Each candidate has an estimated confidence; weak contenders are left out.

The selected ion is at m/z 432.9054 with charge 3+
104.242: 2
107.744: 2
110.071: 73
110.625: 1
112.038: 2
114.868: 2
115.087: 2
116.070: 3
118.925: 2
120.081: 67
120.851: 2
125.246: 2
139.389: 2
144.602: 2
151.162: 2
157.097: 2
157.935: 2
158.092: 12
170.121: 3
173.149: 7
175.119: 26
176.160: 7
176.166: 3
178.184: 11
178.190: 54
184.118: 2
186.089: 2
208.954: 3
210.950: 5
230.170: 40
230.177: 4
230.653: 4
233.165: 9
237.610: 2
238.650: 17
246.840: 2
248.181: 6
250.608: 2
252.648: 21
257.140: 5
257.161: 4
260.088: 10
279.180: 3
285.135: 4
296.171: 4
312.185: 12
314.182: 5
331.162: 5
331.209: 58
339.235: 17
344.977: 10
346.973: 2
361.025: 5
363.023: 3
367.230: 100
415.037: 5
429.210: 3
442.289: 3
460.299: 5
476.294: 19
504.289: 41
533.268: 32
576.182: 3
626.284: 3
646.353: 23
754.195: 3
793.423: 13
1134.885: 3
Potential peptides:
#1 (+229.16)-HHFISDGVR	0.99
PTMs: a TMT 6/10/11-plex tag on the N-terminus | Elemental formula: C55[13C]4H90N17[15N]O15 | Precursor mass error: +0.5 ppm | Explained intensity: 71% | Bonds covered: 6 of 8 | From protein: Complement C3 (C3, P01024) | Residues: 918-926 | Cleavage: one end was not made by the enzyme | Residues the ladder does not order: S5-D6, G7-V8
Peak annotations: 367.23 b1 | 110.07 immonium H | 120.08 immonium F | 331.21 y3 | 504.29 b2 | 230.17 cleaved tag | 533.27 y5 | 175.12 y1 | 646.35 y6 | 252.65 b2++ | 476.29 a2 | 339.24 a1 | 793.42 y7 | 158.09 y1-NH3 | 260.09 internal-SDG | 314.18 y3-NH3 | 257.14 internal-HF-CO | 257.16 y2-NH3 | 285.14 internal-HF | 429.21 y4-NH3 | 157.10 internal-GV | 184.12 b1++

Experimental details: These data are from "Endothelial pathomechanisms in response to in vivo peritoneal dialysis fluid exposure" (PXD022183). Species of origin: Homo sapiens. Proteins were proteolysed with trypsin. Instrument = Q Exactive; fragmentation = HCD.